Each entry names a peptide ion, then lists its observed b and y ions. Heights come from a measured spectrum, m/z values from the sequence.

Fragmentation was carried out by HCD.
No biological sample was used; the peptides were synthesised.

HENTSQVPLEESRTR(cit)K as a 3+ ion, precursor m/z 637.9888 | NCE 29
147.113 : 31 (y1)
267.109 : 44 (b2)
285.119 : 7 (b5^2)
304.198 : 1 (y2)
324.693 : 2 (y5^2)
349.149 : 11 (b6^2)
381.152 : 4 (b3)
389.214 : 1 (y6^2)
398.683 : 14 (b7^2)
447.209 : 14 (b8^2)
453.736 : 4 (y7^2)
482.199 : 11 (b4)
558.804 : 94 (y9^2)
569.231 : 12 (b5)
608.338 : 8 (y10^2)
648.379 : 8 (y5)
697.290 : 100 (b6)
715.884 : 5 (y12^2)
754.360 : 2 (b13^2)
766.407 : 4 (y13^2)
777.421 : 17 (y6)
796.358 : 97 (b7)
804.884 : 1 (b14^2)
823.429 : 26 (y14^2)
883.427 : 6 (b15^2)
887.950 : 14 (y15^2)
906.464 : 28 (y7)
1006.495 : 3 (b9)
1019.548 : 14 (y8)
1116.601 : 85 (y9)
1215.669 : 2 (y10)

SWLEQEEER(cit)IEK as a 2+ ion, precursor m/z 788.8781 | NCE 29
147.113 : 12 (y1)
274.119 : 100 (b2)
276.155 : 6 (y2)
387.203 : 15 (b3)
389.239 : 6 (y3)
516.245 : 3 (b4)
546.325 : 4 (y4)
675.367 : 5 (y5)
804.410 : 11 (y6)
933.452 : 12 (y7)
1061.511 : 22 (y8)
1190.554 : 31 (y9)
1303.638 : 29 (y10)

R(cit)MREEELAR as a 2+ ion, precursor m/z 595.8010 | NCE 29
175.119 : 100 (y1)
246.156 : 5 (y2)
359.240 : 57 (y3)
473.227 : 5 (b7^2)
488.283 : 33 (y4)
617.325 : 35 (y5)
703.319 : 27 (b5)
746.368 : 38 (y6)
832.362 : 51 (b6)
945.446 : 30 (b7)
1016.483 : 43 (b8)

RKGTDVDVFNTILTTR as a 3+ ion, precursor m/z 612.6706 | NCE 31
175.119 : 7 (y1)
276.167 : 6 (y2)
279.653 : 4 (b5^2)
329.188 : 8 (b6^2)
377.214 : 31 (y3)
386.701 : 56 (b7^2)
436.235 : 27 (b8^2)
483.274 : 2 (y8^2)
490.298 : 100 (y4)
509.769 : 8 (b9^2)
558.299 : 17 (b5)
566.791 : 9 (b10^2)
603.382 : 58 (y5)
617.315 : 11 (b11^2)
657.368 : 14 (b6)
673.857 : 2 (b12^2)
704.430 : 55 (y6)
730.399 : 1 (b13^2)
772.395 : 74 (b7)
818.473 : 78 (y7)
871.463 : 43 (b8)
965.541 : 49 (y8)
1018.532 : 17 (b9)
1064.610 : 5 (y9)
1132.575 : 6 (b10)
1179.637 : 3 (y10)
1233.622 : 1 (b11)

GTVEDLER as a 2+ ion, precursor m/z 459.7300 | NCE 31
159.076 : 15 (b2)
175.119 : 26 (y1)
258.145 : 15 (b3)
304.162 : 9 (y2)
380.695 : 3 (y6^2)
417.246 : 33 (y3)
532.273 : 53 (y4)
661.315 : 100 (y5)
760.384 : 52 (y6)

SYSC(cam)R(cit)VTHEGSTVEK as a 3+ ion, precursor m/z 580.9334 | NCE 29
147.113 : 5 (y1)
251.103 : 19 (b2)
276.155 : 4 (y2)
338.135 : 3 (b3)
443.717 : 3 (y8^2)
494.241 : 5 (y9^2)
543.775 : 8 (y10^2)
620.325 : 6 (y6)
622.318 : 7 (y11^2)
702.333 : 15 (y12^2)
745.849 : 100 (y13^2)
749.368 : 6 (y7)
827.380 : 3 (y14^2)
886.427 : 6 (y8)
987.474 : 11 (y9)
1086.543 : 9 (y10)

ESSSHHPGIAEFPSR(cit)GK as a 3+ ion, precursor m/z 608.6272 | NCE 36
147.113 : 10 (y1)
204.134 : 73 (y2)
217.082 : 11 (b2)
273.156 : 20 (y5^2)
346.690 : 4 (y6^2)
361.219 : 10 (y3)
410.173 : 25 (b8^2)
448.251 : 17 (y4)
466.715 : 13 (b9^2)
502.233 : 17 (b10^2)
528.205 : 12 (b5)
545.304 : 100 (y5)
566.755 : 16 (b11^2)
580.309 : 4 (y11^2)
665.264 : 43 (b6)
692.373 : 29 (y6)
804.400 : 12 (y15^2)
819.338 : 11 (b8)
821.415 : 9 (y7)
847.916 : 1 (y16^2)
892.452 : 14 (y8)
932.422 : 7 (b9)
1003.459 : 9 (b10)
1062.558 : 2 (y10)
1132.502 : 11 (b11)
1159.611 : 8 (y11)
1279.570 : 4 (b12)

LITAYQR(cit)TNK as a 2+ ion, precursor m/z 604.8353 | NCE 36
147.113 : 16 (y1)
227.175 : 100 (b2)
261.156 : 22 (y2)
328.223 : 22 (b3)
362.203 : 83 (y3)
399.260 : 5 (b4)
405.709 : 5 (y6^2)
519.289 : 25 (y4)
531.783 : 1 (b9^2)
647.347 : 19 (y5)
810.410 : 39 (y6)
881.448 : 21 (y7)
982.495 : 55 (y8)
1095.579 : 1 (y9)

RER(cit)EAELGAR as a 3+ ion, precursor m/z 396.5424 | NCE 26
175.119 : 15 (y1)
208.634 : 8 (y4^2)
222.122 : 2 (b3^2)
246.156 : 6 (y2)
286.151 : 9 (b2)
286.643 : 4 (b4^2)
303.178 : 100 (y3)
322.162 : 2 (b5^2)
416.262 : 81 (y4)
443.236 : 10 (b3)
545.304 : 42 (y5)
572.279 : 32 (b4)
616.341 : 12 (y6)
643.316 : 19 (b5)
745.384 : 2 (y7)
772.358 : 24 (b6)

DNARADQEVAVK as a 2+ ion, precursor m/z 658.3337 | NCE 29
147.113 : 55 (y1)
246.181 : 44 (y2)
317.218 : 31 (y3)
416.287 : 16 (y4)
450.694 : 38 (b8^2)
457.215 : 3 (b4)
500.228 : 40 (b9^2)
535.747 : 26 (b10^2)
600.820 : 70 (y11^2)
643.279 : 23 (b6)
673.388 : 12 (y6)
771.338 : 10 (b7)
788.415 : 5 (y7)
900.381 : 64 (b8)
999.449 : 46 (b9)
1070.486 : 100 (b10)
1169.555 : 66 (b11)

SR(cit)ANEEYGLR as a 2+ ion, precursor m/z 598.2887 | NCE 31
175.119 : 9 (y1)
245.124 : 19 (b2)
288.203 : 3 (y2)
316.162 : 9 (b3)
345.224 : 20 (y3)
440.712 : 3 (y7^2)
476.230 : 3 (y8^2)
508.288 : 31 (y4)
637.330 : 31 (y5)
766.373 : 25 (y6)
880.416 : 42 (y7)
951.453 : 100 (y8)